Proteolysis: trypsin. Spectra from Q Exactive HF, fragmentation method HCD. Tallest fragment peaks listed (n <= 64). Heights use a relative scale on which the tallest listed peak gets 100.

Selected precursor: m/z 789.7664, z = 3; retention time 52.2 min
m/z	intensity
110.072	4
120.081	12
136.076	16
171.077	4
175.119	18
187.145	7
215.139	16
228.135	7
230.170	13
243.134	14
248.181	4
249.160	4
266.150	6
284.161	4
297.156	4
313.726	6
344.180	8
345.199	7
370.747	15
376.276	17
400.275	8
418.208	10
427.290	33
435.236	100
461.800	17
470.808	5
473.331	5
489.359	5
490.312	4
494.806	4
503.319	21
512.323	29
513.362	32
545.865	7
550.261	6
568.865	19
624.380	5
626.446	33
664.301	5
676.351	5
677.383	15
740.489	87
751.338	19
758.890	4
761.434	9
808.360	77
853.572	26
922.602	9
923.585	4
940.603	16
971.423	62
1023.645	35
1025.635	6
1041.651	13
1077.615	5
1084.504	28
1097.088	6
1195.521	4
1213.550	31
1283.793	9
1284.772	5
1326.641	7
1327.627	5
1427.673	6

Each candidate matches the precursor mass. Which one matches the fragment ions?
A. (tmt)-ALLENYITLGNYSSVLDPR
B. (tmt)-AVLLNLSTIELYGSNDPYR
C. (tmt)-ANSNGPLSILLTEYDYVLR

Chosen: B ((tmt)-AVLLNLSTIELYGSNDPYR).

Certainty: 0.99
Explained peaks: Y immonium = 136.076, y1 = 175.119, internal-TI-CO = 187.145, internal-TI = 215.139, internal-LN = 228.135, cleaved tag = 230.170, internal-IE = 243.134, internal-TIE = 344.180, b2 = 400.275, y3-NH3 = 418.208, y3 = 435.236, b3 = 513.362, y4 = 550.261, b4 = 626.446, y5 = 664.301, b5 = 740.489, y6 = 751.338, y7 = 808.360, b6 = 853.572, b7-H2O = 922.602, b7-NH3 = 923.585, b7 = 940.603, y8 = 971.423, b8-H2O = 1023.645, b8 = 1041.651, y9 = 1084.504, y10 = 1213.550, b10 = 1283.793, y11 = 1326.641, y12 = 1427.673